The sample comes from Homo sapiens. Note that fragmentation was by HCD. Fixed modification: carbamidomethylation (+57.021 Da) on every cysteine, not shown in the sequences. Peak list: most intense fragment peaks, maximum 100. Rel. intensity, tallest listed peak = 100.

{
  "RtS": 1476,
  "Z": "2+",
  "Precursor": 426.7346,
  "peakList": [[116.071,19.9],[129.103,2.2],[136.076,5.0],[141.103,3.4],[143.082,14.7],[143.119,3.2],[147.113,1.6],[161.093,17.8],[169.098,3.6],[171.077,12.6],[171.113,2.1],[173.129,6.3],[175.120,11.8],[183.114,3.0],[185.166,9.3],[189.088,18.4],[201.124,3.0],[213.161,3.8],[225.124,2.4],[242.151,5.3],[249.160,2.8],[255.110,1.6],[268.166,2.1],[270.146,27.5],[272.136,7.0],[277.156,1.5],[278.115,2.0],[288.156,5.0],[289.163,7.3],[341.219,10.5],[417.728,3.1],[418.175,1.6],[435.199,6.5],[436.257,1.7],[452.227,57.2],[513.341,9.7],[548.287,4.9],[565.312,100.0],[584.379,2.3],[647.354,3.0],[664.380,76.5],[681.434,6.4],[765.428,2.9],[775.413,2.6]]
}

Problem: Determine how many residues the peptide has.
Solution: 7 amino acid residues.

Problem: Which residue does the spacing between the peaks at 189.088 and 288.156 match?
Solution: Gap: 99.068 | Match: valine (V) | Residue mass: 99.068

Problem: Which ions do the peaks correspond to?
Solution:
immonium Y	136.076
a2	161.093
b2-H2O	171.077
int(TV-CO)	173.129
y1	175.120
int(TV-H2O)	183.114
int(VL-CO)	185.166
b2	189.088
int(TV)	201.124
int(VL)	213.161
int(LY-CO)	249.160
b3-H2O	270.146
y2-NH3	272.136
int(LY)	277.156
int(YN)	278.115
b3	288.156
y2	289.163
p-H2O^2	417.728
y3-NH3	435.199
y3	452.227
y4-NH3	548.287
y4	565.312
y5-NH3	647.354
y5	664.380
y6	765.428

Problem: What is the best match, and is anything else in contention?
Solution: STVLYNR
Confidence: 99%

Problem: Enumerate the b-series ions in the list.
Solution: b2 and b3.

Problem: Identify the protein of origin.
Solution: NudC domain-containing protein 1 (NUDCD1, Q96RS6), residues 527 to 533.